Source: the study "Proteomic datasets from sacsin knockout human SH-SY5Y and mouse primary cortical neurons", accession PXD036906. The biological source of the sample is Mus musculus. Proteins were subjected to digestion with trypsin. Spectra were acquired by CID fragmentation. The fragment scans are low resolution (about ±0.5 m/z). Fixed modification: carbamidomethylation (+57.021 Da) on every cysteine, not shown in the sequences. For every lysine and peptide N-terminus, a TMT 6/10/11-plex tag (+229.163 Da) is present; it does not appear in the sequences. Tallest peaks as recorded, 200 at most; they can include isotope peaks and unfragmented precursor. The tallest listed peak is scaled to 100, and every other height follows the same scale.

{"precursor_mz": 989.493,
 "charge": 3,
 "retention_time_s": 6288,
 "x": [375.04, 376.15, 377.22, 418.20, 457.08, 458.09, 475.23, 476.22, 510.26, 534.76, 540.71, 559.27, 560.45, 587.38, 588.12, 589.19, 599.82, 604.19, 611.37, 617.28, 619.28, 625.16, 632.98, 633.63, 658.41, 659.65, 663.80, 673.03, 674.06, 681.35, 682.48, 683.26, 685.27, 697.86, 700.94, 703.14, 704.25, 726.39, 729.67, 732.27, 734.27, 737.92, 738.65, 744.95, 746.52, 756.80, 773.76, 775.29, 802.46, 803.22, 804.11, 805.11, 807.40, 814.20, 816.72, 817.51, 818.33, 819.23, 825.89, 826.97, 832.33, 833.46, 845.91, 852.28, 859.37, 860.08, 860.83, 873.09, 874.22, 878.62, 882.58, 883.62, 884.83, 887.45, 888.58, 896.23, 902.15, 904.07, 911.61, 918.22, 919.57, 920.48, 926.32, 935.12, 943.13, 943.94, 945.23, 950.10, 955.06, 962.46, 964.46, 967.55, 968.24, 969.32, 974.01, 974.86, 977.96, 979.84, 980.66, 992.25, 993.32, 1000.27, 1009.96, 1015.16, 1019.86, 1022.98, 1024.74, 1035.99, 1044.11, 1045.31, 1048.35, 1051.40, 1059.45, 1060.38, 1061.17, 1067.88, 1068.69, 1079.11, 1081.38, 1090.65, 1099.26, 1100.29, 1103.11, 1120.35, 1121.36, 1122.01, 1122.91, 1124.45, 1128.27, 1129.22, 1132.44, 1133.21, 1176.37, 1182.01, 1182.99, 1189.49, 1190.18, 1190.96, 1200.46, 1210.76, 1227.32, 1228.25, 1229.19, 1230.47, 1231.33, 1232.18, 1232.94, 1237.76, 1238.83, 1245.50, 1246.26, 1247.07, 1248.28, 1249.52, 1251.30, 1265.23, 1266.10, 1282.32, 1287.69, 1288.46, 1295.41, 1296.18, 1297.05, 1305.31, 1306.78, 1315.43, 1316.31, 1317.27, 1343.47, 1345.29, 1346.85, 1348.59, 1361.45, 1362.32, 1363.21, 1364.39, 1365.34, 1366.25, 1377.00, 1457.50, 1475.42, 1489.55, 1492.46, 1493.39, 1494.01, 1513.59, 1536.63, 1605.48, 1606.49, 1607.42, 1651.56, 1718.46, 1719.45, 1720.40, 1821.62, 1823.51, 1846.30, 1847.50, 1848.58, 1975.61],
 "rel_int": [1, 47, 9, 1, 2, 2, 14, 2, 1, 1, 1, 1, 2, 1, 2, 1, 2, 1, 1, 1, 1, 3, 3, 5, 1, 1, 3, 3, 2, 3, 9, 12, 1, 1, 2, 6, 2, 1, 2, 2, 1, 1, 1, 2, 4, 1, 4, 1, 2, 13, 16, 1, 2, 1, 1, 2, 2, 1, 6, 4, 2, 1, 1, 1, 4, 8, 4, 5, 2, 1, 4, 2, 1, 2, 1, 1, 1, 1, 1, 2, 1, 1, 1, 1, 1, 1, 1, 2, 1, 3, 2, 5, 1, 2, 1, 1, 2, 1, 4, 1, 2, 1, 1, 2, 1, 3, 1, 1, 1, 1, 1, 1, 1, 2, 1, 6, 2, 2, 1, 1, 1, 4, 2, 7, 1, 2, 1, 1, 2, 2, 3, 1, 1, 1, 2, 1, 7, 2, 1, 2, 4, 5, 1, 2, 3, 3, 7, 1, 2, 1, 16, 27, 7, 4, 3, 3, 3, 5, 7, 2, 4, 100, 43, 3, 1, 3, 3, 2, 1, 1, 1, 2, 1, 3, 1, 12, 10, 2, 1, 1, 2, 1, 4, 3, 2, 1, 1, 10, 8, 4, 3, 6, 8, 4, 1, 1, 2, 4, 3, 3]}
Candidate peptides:
1) LDNCSMEDAVQILQQCEDLVK | 0.99
PTMs: only the fixed ones
Chemical formula: C118[13C]8H210N30[15N]2O43S3
Theoretical neutral mass: 2965.4601 Da
Share of listed intensity explained: 43%
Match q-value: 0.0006
Source protein: Glutamate receptor-interacting protein 1 (Grip1, Q925T6)
Residues: 630-650
Residues the ladder does not order: L1-C4, S5-E7, D8-A9, Q15-C16
Peak labels: 376.15 y1 +K, 475.23 y2 +V, 588.12 y3 +L, 703.14 y4 +D, 1120.35 y7 +QCE, 732.27 b4, 1079.11 b7 +SME, 1265.23 b9 +DA, 1364.39 b10 +V, 683.26 b10^2, 1492.46 b11 +Q, 1605.48 b12 +I, 803.22 b12^2, 1718.46 b13 +L, 860.08 b13^2, 1067.88 b16^2 +QQC, 1132.44 b17^2 +E, 1296.18 b20^2 +DLV, 1230.47 y8-H2O, 1246.26 b19^2 or y19-H2O^2, 377.22 y1 isotope, 476.22 y2 isotope, 704.25 y4 isotope, 1121.36 y7 isotope, 1365.34 b10 isotope, 1493.39 b11 isotope, 1606.49 b12 isotope, 1719.45 b13 isotope